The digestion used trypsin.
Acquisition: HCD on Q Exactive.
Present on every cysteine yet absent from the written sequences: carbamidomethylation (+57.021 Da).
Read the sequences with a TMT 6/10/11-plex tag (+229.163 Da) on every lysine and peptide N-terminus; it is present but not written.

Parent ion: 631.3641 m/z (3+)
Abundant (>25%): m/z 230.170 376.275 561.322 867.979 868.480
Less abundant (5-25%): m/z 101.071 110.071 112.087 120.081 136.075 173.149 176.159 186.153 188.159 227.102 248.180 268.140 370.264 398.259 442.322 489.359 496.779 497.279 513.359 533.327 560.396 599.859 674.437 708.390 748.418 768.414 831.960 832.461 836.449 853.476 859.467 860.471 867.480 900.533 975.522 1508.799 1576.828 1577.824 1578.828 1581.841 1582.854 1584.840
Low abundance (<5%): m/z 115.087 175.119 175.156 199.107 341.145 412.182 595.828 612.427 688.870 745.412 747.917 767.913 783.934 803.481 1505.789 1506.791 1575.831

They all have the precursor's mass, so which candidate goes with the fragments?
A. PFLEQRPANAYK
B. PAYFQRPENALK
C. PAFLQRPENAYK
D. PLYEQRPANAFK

The answer is B. Count of matched b and y ions: 1 for A, 12 for B, 4 for C and 2 for D.

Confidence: 99%
Annotated peaks: 101.07 [Q immonium] | 112.09 [R-NH3 immonium] | 120.08 [F immonium] | 136.08 [Y immonium] | 230.17 [whole tag] | 341.15 [int. PEN] | 370.26 [a2] | 376.28 [y1] | 398.26 [b2] | 412.18 [int. PENA] | 489.36 [y2] | 496.78 [b6++] | 497.28 [b6++ 13C] | 533.33 [a3] | 560.40 [y3] | 561.32 [b3] | 674.44 [y4] | 708.39 [b4] | 747.92 [y10++] | 748.42 [y10++ 13C] | 803.48 [y5] | 836.45 [b5] | 900.53 [y6] | 975.52 [b6-NH3]